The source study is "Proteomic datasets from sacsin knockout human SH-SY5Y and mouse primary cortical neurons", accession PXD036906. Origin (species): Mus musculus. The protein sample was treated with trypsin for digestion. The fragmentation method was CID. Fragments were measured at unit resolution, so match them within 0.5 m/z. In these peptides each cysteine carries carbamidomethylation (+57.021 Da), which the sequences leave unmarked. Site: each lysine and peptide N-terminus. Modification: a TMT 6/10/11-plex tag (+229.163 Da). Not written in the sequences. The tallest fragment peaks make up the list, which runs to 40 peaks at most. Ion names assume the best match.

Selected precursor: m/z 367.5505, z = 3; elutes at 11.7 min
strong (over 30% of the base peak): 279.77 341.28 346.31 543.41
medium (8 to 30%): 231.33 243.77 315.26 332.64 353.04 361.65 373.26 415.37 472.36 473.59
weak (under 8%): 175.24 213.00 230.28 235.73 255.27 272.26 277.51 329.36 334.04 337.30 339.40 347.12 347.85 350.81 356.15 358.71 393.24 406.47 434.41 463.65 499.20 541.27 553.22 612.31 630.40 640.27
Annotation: 279.77 [b3 2+], 543.41 [y5], 361.65 [prec-H2O 3+], 472.36 [y4], 415.37 [b6 2+ or a2], 315.26 [b4 2+], 373.26 [y3], 175.24 [y1]
Peptide candidates:
1. RGDAVTPR (secure)
PTMs: only the fixed ones
Formula: C43[13C]4H82N15[15N]O14
Error: -0.4 ppm
Explained intensity: 43%
Cleavages seen: 4 of 7